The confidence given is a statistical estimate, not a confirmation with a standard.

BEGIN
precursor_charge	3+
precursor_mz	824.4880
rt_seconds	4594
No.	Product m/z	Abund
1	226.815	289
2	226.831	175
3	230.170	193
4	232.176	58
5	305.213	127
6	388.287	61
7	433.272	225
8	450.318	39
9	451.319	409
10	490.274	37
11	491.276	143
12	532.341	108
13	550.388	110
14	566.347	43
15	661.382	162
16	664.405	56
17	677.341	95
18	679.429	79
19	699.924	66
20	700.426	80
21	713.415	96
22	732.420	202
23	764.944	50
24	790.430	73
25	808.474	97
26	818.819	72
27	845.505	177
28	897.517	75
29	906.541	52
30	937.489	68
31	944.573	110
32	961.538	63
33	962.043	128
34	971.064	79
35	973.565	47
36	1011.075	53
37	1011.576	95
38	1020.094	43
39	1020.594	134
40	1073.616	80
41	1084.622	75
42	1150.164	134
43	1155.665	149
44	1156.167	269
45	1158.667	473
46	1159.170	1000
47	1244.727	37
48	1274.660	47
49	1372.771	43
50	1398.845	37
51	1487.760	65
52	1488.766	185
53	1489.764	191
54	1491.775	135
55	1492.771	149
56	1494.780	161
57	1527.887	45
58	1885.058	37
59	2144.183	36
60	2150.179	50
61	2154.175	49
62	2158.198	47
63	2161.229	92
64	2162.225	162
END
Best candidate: [TMTpro]-QVEALVEASK[TMTpro]EEVK[TMTpro]
How sure: 0.99
Modifications: a TMTpro tag on the N-terminus, a TMTpro tag on K10 and a TMTpro tag on K14; Formula: C91[13C]21H190N20[15N]6O34; Calculated mass: 2470.4464 Da; Intensity explained: 33%; Precursor neutral mass: 2470.442 Da; Order not fixed by the main ion series: S9-K10
Fragment matches: [(305.213, "tag ion"), (433.272, "b1"), (451.319, "y1"), (532.341, "b2"), (550.388, "y2"), (661.382, "b3"), (664.405, "y6++"), (679.429, "y3"), (699.924, "y7++"), (700.426, "y7++ iso1"), (732.420, "b4"), (808.474, "y4"), (818.819, "parent-NH3+++"), (845.505, "b5"), (944.573, "b6"), (961.538, "b12++"), (962.043, "y12-NH3++"), (1011.075, "b13++"), (1011.576, "y13-NH3++"), (1020.094, "y13++"), (1073.616, "b7"), (1398.845, "y7"), (1527.887, "y8")]
Likely co-fragmented peptide: [TMTpro]-ADGELFFDK[TMTpro], 2+, precursor 825.45. Ions: b2 491.276, y2 566.347, b4 677.341, y3 713.415, b5 790.430, b6 937.489, y5 973.565, y8 1274.660

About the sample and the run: The proteins had been digested by trypsin. Measurements were performed with Orbitrap Fusion Lumos as the instrument.